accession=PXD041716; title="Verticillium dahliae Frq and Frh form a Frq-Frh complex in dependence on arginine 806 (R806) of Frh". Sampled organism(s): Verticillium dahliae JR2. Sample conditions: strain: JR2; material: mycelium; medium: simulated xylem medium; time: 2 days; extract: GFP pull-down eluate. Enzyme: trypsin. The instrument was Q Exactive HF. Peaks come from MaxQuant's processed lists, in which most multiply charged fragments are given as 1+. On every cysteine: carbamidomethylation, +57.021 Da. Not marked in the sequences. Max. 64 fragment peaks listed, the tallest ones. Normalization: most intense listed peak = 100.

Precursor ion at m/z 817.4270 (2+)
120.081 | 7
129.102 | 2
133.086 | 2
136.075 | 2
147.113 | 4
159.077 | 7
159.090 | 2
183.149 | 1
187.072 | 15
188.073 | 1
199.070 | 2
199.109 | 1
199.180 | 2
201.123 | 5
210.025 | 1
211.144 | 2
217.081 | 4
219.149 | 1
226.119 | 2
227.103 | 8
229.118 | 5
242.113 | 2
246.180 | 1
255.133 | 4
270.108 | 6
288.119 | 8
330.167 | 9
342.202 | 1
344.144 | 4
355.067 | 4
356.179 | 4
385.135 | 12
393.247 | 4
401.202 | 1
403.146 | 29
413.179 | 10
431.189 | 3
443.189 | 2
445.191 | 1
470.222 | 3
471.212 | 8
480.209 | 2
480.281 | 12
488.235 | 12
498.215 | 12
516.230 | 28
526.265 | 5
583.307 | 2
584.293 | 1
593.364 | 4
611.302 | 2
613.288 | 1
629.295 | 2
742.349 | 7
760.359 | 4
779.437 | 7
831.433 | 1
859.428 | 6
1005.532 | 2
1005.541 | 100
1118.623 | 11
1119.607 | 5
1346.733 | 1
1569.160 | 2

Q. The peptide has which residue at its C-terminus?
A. The residue is lysine (K).

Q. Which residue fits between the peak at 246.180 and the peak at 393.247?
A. The observed gap, 147.067, agrees with the residue mass of phenylalanine (F), 147.068.

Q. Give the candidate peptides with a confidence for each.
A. DATDLIPEWLSFVK, probability 99%

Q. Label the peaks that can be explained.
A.
147.11 y1
246.18 y2
393.25 y3
480.28 y4
593.36 y5
779.44 y6
1005.54 y8
1118.62 y9
1346.73 y11
187.07 b2
288.12 b3
403.15 b4
516.23 b5
129.10 y1-H2O
270.11 b3-H2O
385.14 b4-H2O
498.22 b5-H2O
611.30 b6-H2O
159.08 a2
488.24 a5
183.15 IP-CO internal
199.07 TD-H2O internal
199.11 PE-CO internal
201.12 LS internal
211.14 IP internal
217.08 TD internal
227.10 PE internal
229.12 DL internal
330.17 TDL internal
342.20 DLI internal
401.20 ATDL internal
413.18 PEW internal
526.27 IPEW internal
120.08 immonium F
159.09 immonium W
188.07 b2 M+1

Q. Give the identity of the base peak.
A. The m/z 1005.541 peak is y8, meaning the last 8 residues (PEWLSFVK), charge 1+.

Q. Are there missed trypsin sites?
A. None.

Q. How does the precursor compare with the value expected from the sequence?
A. The error is -0.3 ppm, given a calculated m/z of 817.4272.